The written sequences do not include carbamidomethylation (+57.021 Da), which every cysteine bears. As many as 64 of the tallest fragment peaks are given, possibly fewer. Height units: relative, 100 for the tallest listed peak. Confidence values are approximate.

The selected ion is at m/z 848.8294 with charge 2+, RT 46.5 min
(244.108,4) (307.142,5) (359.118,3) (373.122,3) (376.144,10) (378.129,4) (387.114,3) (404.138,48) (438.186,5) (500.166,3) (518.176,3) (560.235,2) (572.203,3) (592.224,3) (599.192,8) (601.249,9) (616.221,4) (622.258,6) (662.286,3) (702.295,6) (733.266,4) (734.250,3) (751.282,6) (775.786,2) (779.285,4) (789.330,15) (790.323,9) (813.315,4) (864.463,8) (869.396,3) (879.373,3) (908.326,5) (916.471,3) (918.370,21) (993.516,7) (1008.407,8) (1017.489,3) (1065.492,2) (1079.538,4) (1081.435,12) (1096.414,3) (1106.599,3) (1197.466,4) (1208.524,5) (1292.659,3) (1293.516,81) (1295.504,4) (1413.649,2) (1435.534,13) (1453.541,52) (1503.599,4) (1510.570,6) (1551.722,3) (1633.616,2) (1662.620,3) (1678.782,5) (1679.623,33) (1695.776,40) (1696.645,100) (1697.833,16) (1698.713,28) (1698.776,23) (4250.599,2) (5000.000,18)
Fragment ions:
244.108 → b_2
307.142 → y_2
373.122 → int. CPD
376.144 → a_3
404.138 → b_3
438.186 → y_3
592.224 → int. PDYES
601.249 → y_4
616.221 → b_5
702.295 → y_5
779.285 → b_6
789.330 → y_6
908.326 → b_7
918.370 → y_7
1081.435 → y_8
1096.414 → b_9
1293.516 → y_10
1435.534 → y_11-H2O
1453.541 → y_11
1510.570 → y_12
1696.645 → parent
Matches:
* WGCPDYESTYMCK (0.99)
Mods: only the fixed ones
Molecular formula: C73H101N17O24S3
Calculated mass: 1695.6368 Da
Share of listed intensity explained: 57%
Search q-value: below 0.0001
Precursor neutral mass: 1695.644 Da
Likely interfering peptide: EGESDALETTETTLAK, charge 2, m/z 847.91; its peaks: b_5 518.176, y_8 864.463, y_9 993.516, y_10 1106.599, y_12 1292.659

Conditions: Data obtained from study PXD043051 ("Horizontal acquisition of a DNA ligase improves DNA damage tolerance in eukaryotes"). Derived from Adineta vaga. Recorded for this sample: material: whole animal soluble protein extract. Protein cleavage by trypsin. MS/MS acquired on timsTOF Pro.